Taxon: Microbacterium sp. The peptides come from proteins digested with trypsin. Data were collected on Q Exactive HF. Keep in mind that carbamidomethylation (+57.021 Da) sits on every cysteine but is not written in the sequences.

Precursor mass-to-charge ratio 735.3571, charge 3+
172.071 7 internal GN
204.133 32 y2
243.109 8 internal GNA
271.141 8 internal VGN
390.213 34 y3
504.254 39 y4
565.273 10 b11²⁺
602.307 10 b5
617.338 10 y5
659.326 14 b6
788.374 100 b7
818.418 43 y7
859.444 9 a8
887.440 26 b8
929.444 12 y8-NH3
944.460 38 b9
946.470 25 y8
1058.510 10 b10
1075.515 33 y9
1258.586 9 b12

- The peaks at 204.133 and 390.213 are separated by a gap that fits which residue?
  The two peaks differ by 186.080; this matches tryptophan (W), residue mass 186.079.

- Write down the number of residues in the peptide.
  A total of 20 residues.

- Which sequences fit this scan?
  * CRATIGEVGNAEQSNINWGK | 0.99

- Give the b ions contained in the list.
  b5, b6, b7, b8, b9, b10, b11 and b12.

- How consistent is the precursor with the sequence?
  Calculated m/z 735.3553 implies an error of +2.5 ppm.